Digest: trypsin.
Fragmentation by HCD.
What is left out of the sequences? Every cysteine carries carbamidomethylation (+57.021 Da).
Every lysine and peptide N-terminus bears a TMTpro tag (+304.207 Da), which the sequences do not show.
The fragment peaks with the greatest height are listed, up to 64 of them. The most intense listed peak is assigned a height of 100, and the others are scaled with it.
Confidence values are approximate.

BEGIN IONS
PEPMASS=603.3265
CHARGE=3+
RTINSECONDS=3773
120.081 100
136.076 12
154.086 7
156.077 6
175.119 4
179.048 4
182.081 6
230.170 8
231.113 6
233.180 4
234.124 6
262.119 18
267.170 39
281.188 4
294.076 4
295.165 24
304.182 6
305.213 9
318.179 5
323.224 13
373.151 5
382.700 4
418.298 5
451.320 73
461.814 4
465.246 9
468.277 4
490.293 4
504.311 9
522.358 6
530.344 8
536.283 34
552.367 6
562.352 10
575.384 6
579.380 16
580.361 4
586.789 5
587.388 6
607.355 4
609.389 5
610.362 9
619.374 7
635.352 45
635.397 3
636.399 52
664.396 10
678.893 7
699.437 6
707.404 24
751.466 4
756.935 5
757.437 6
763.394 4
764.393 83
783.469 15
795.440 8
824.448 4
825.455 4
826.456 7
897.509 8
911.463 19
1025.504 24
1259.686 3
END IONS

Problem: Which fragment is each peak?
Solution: 451.320 -> y1, 579.380 -> y2, 636.399 -> y3, 783.469 -> y4, 897.509 -> y5, 465.246 -> b1, 536.283 -> b2, 635.352 -> b3, 764.393 -> b4, 911.463 -> b5, 1025.504 -> b6, 562.352 -> y2-NH3, 619.374 -> y3-NH3, 607.355 -> a3, 234.124 -> internal-FN-CO, 262.119 -> internal-FN, 120.081 -> imm F, 305.213 -> cleaved tag

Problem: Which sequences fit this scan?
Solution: CAVEFNFGQK [0.99]

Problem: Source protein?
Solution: Heterogeneous nuclear ribonucleoprotein U (Hnrnpu, Q8VEK3), residues 429 to 438.